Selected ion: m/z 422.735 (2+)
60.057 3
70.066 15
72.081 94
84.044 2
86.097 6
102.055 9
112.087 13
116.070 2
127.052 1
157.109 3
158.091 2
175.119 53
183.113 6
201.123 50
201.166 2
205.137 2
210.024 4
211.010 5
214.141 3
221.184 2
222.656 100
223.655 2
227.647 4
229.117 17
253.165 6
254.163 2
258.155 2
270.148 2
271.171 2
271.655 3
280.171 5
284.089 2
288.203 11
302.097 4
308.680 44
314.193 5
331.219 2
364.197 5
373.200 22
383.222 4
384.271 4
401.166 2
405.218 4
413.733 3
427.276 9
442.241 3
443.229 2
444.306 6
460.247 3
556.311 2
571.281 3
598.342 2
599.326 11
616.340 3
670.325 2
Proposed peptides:
* VEGDLRR (prob. 0.99)
PTMs: none | Intensity explained: 65% | Protein match: Small ribosomal subunit protein uS13 (rpsM, Q04ML3) | Protein positions: 65-71 | Taxon: Streptococcus pneumoniae | Order taken from the database: none
Fragment matches:
V immonium: 72.081
E-H2O immonium: 84.044
L/I immonium: 86.097
E immonium: 102.055
R-NH3 immonium: 112.087
y1-H2O: 157.109
y1-NH3: 158.091
y1: 175.119
a2: 201.123
b2: 229.117
y4-NH3^2: 271.655
y4^2: 280.171
internal-EGD-H2O: 284.089
internal-EGD: 302.097
y5^2: 308.680
y2-NH3: 314.193
y2: 331.219
y6-H2O^2: 364.197
y6^2: 373.200
b4: 401.166
prec-H2O^2: 413.733
y3-NH3: 427.276
internal-GDLR: 442.241
y3: 444.306
y5-H2O: 598.342
y5-NH3: 599.326

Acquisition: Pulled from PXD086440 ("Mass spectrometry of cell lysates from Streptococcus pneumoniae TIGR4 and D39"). Species in the dataset: Streptococcus pneumoniae TIGR4 and Streptococcus pneumoniae D39. For digestion, trypsin was used. Precursors were fragmented using HCD; instrument: Q Exactive HF.